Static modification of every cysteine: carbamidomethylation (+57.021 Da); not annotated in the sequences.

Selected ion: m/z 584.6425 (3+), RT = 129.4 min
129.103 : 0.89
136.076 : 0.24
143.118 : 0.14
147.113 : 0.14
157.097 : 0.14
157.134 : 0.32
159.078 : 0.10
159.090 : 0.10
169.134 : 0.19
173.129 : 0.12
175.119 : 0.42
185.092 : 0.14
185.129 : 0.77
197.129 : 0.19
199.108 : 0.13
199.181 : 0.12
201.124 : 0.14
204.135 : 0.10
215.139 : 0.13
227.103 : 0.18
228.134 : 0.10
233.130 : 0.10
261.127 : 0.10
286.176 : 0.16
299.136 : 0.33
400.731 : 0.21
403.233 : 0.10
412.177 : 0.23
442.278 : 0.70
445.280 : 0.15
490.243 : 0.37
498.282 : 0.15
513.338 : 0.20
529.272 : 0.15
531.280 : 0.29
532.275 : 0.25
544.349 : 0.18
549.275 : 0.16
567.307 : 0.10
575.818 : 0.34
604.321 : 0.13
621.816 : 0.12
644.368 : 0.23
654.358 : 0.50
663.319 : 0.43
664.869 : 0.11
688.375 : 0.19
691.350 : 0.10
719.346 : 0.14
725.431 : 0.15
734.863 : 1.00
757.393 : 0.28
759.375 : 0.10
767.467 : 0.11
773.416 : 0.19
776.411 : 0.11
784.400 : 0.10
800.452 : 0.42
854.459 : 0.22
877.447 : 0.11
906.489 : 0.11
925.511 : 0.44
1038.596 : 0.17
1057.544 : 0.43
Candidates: {"LAVPEGQPQIDDRWK": "confident, 99%"}
Mods: none
Elemental formula: C78H122N22O24
Monoisotopic mass: 1750.9002 Da
Mass error: +3.1 ppm
Share of listed intensity explained: 31%
Bonds covered: 7 of 14
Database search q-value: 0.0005
Residues whose order the peaks leave open: L1-A2, P4-E5, G6-Q7, P8-I10, D12-W14
Fragment assignments:
129.103 : 0.89 y1-H2O
136.076 : 0.24 unassigned
143.118 : 0.14 unassigned
147.113 : 0.14 y1
157.097 : 0.14 unassigned
157.134 : 0.32 a2
159.078 : 0.10 unassigned
159.090 : 0.10 imm W
169.134 : 0.19 unassigned
173.129 : 0.12 unassigned
175.119 : 0.42 unassigned
185.092 : 0.14 unassigned
185.129 : 0.77 b2
197.129 : 0.19 unassigned
199.108 : 0.13 unassigned
199.181 : 0.12 unassigned
201.124 : 0.14 unassigned
204.135 : 0.10 unassigned
215.139 : 0.13 unassigned
227.103 : 0.18 unassigned
228.134 : 0.10 unassigned
233.130 : 0.10 unassigned
261.127 : 0.10 unassigned
286.176 : 0.16 unassigned
299.136 : 0.33 unassigned
400.731 : 0.21 unassigned
403.233 : 0.10 unassigned
412.177 : 0.23 unassigned
442.278 : 0.70 unassigned
445.280 : 0.15 unassigned
490.243 : 0.37 y12+++
498.282 : 0.15 unassigned
513.338 : 0.20 unassigned
529.272 : 0.15 y8++
531.280 : 0.29 unassigned
532.275 : 0.25 unassigned
544.349 : 0.18 unassigned
549.275 : 0.16 unassigned
567.307 : 0.10 unassigned
575.818 : 0.34 unassigned
604.321 : 0.13 y4
621.816 : 0.12 y10++
644.368 : 0.23 unassigned
654.358 : 0.50 unassigned
663.319 : 0.43 unassigned
664.869 : 0.11 unassigned
688.375 : 0.19 unassigned
691.350 : 0.10 unassigned
719.346 : 0.14 y5
725.431 : 0.15 unassigned
734.863 : 1.00 y12++
757.393 : 0.28 unassigned
759.375 : 0.10 unassigned
767.467 : 0.11 unassigned
773.416 : 0.19 unassigned
776.411 : 0.11 unassigned
784.400 : 0.10 y13++
800.452 : 0.42 unassigned
854.459 : 0.22 unassigned
877.447 : 0.11 unassigned
906.489 : 0.11 unassigned
925.511 : 0.44 unassigned
1038.596 : 0.17 unassigned
1057.544 : 0.43 y8
Probably mixed in: KLASLPDPLGR, charge 2, m/z 583.85; its peaks: y1 175.12, y4 442.28, b5 513.34, y6 654.36, y9 925.51, y10 1038.60

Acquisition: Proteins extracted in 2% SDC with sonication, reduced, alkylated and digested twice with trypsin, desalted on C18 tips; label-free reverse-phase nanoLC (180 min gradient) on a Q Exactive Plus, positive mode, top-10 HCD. Recorded for this sample: organism: Synechococcus; treatment: cyanophage infection. The enzyme used for digestion was trypsin. Fragmentation was done with HCD.